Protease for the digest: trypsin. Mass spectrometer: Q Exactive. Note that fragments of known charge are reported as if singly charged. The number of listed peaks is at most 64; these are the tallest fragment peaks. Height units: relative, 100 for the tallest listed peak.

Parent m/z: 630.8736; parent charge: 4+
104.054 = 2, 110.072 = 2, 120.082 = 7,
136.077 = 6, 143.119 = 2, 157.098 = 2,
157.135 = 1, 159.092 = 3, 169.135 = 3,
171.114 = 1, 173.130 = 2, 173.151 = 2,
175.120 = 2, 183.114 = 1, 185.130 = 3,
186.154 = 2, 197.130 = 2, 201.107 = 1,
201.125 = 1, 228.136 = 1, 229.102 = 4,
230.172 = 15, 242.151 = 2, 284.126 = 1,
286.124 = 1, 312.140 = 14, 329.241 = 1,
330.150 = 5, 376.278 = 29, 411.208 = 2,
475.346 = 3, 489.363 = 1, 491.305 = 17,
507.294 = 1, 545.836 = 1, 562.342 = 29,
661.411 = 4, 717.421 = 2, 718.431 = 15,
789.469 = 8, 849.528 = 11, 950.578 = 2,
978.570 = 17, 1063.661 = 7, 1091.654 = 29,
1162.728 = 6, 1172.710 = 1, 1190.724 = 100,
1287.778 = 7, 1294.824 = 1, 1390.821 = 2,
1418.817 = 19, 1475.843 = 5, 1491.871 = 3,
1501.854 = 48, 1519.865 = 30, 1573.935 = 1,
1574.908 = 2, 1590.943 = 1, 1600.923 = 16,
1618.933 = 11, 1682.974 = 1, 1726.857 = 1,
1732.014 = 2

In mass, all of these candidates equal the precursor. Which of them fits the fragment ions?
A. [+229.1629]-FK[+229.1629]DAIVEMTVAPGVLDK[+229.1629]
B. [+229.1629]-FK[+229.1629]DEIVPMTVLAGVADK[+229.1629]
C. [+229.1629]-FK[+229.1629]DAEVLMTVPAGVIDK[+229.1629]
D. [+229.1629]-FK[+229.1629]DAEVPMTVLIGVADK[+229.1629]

B - [+229.1629]-FK[+229.1629]DEIVPMTVLAGVADK[+229.1629]. Tally of matched b and y ions: 4 for A, 15 for B, 4 for C and 7 for D.

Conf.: confident, 99%
Peaks accounted for: {"104.054": "imm. M", "120.082": "imm. F", "143.119": "internal VA-CO", "157.098": "internal GV", "157.135": "internal LA-CO", "169.135": "internal VP-CO", "171.114": "internal VA", "173.130": "internal TV-CO", "183.114": "internal TV-H2O", "185.130": "internal LA", "197.130": "internal VP", "201.107": "internal PM-CO", "201.125": "internal TV", "228.136": "internal AGV", "229.102": "internal PM", "230.172": "tag ion", "242.151": "internal LAG", "312.140": "internal PMT-H2O", "330.150": "internal PMT", "376.278": "y(1)", "491.305": "y(2)", "562.342": "y(3)", "661.411": "y(4)", "718.431": "y(5)", "789.469": "y(6)", "849.528": "b(3)", "950.578": "a(4)", "978.570": "b(4)", "1063.661": "a(5)", "1091.654": "b(5)", "1162.728": "a(6)", "1172.710": "b(6)-H2O", "1190.724": "b(6)", "1287.778": "b(7)", "1390.821": "a(8)", "1418.817": "b(8)", "1491.871": "a(9)", "1501.854": "b(9)-H2O", "1519.865": "b(9)", "1590.943": "a(10)", "1600.923": "b(10)-H2O", "1618.933": "b(10)", "1732.014": "b(11)"}